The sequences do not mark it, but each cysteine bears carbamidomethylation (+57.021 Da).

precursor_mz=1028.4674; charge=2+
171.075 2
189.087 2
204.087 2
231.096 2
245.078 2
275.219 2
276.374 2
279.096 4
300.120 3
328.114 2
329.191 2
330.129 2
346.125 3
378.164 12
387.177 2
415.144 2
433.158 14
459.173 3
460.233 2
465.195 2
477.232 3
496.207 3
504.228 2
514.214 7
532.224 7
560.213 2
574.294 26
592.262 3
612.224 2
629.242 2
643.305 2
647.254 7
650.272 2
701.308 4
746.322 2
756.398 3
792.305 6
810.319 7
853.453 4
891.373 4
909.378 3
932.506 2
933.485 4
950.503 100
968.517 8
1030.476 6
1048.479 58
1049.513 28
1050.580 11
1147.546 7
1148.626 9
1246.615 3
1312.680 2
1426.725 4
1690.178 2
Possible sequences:
1) STEDVDYVVPPLS(ph)PQSSR (confident)
Mods: phosphorylation on S13; Molecular formula: C85H135N22O35P; Neutral mass: 2054.920 Da; Residues the ladder does not order: S1-T2, E3-D4, P10-S13, Q15-R18
Marked peaks: b2-H2O at 171.075 | b2 at 189.087 | int TE at 231.096 | int ED at 245.078 | int DY at 279.096 | b3-H2O at 300.120 | int TED-H2O at 328.114 | int DVD at 330.129 | int TED at 346.125 | int VDY at 378.164 | b4-H2O at 415.144 | b4 at 433.158 | int EDVD at 459.173 | y4 at 477.232 | a5 at 504.228 | b5-H2O at 514.214 | b5 at 532.224 | y5 at 574.294 | b6-H2O at 629.242 | y6-H3PO4 at 643.305 | b6 at 647.254 | y7-H3PO4 at 756.398 | b7-H2O at 792.305 | b7 at 810.319 | y8-H3PO4 at 853.453 | b8-H2O at 891.373 | b8 at 909.378 | y9-H3PO4 at 950.503 | y9-H2O at 1030.476 | y9 at 1048.479 | y10 at 1147.546 | y11-H3PO4 at 1148.626 | y11 at 1246.615 | y13-H3PO4 at 1426.725

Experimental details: The sample is from Xenopus tropicalis. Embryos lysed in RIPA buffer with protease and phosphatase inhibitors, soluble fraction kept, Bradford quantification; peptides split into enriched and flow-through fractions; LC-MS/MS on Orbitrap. Sample details: material: whole embryo lysate, soluble fraction; genotype: wild type; treatment: uninjected control; time: stage 11.5. Spectrometer: LTQ Orbitrap Elite.